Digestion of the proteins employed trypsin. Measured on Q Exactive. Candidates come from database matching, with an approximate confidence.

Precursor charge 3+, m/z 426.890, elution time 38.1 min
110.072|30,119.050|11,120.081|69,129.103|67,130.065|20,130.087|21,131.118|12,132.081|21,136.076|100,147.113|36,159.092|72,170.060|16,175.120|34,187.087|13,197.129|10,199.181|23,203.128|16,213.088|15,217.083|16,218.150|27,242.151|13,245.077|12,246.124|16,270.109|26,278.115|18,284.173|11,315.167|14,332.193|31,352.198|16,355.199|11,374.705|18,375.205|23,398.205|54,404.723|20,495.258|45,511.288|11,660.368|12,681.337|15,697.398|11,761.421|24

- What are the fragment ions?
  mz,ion
147.11,y1
218.15,y2
332.19,y3
495.26,y4
681.34,y5
398.21,b4
511.29,b5
129.10,y1-H2O
130.09,y1-NH3
315.17,y3-NH3
213.09,int PD
270.11,int GPD
278.12,int YN
136.08,imm. Y
159.09,imm. W

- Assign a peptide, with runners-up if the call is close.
  KGPDISWYNAK
How sure: very strong, 99%

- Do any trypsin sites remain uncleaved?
  Yes; the enzyme missed 1, after K1.

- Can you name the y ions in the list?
  y1, y2, y3, y4 and y5.

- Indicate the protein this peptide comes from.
  Glycogen debranching protein GlgX (glgX, A0A0B7GWI8, Treponema phagedenis), residues 605 to 615.

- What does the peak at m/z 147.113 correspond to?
  m/z 147.113 is y1: the last residue (K), charge 1+.